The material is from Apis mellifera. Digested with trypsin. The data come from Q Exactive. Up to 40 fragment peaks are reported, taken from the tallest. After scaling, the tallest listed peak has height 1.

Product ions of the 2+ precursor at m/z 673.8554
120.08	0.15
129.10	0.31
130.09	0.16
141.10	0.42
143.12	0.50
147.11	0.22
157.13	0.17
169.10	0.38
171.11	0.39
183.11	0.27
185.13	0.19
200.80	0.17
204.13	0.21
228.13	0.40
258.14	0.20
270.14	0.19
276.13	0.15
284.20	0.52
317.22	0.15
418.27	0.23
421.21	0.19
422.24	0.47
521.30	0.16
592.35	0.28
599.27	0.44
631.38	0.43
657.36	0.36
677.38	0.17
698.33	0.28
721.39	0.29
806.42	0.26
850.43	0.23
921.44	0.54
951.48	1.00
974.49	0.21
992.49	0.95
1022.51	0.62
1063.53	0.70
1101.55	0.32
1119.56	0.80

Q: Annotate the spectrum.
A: imm F = 120.08, y1-H2O = 129.10, y1-NH3 = 130.09, y1 = 147.11, b2 = 228.13, y2-NH3 = 258.14, int(PAT) = 270.14, y3 = 422.24, y4 = 521.30, y5 = 592.35, int(PATEEA) = 599.27, y6 = 721.39, y7 = 850.43, y8 = 951.48, y9 = 1022.51, y10-H2O = 1101.55, y10 = 1119.56

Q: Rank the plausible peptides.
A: INPATEEAVFQK
Posterior probability: 0.90
Further peaks fit a co-eluting peptide: GILAADESTATIGK, 2+, precursor 673.86. Ions: b2 = 171.11, y2 = 204.13, b3 = 284.20, y3 = 317.22, y4 = 418.27, y7 = 677.38, y8 = 806.42, y9 = 921.44, y10 = 992.49, y11 = 1063.53